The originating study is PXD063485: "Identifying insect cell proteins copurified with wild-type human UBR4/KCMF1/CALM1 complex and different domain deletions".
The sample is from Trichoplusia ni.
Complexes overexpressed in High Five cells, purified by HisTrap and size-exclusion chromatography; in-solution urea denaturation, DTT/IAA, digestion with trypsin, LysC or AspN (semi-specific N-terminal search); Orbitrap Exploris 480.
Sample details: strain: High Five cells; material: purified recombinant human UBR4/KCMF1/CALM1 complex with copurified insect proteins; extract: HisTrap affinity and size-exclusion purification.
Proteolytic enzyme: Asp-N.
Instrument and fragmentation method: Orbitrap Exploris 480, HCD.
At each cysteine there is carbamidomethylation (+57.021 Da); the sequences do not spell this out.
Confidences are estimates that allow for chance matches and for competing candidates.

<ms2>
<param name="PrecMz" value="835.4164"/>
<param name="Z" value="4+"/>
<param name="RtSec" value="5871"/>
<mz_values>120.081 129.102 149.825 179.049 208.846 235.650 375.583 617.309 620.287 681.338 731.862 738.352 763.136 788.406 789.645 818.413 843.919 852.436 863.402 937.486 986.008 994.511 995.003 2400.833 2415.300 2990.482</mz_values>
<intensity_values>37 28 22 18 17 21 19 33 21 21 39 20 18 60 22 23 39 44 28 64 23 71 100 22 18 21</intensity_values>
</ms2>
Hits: {"DMLKM(ox)LDFNNINGLQLTQPATQGGYGGRRN": "50%", "DM(ox)LKMLDFNNINGLQLTQPATQGGYGGRRN": "40%"}
Protein: Small ribosomal subunit protein eS17 (LOC113506555, A0A7E5WY31); Residues: 104-133; Species: Trichoplusia ni; Neutral mass: 3337.636 Da
Assigned peaks, assuming the first: {"y19^2+": 994.511, "y18^2+": 937.486, "y15^2+": 788.406, "y16^2+": 852.436, "y14^2+": 731.862, "y16-NH3^2+": 843.919, "imm F": 120.081, "y12^2+": 617.309, "b7": 863.402, "y13^2+": 681.338}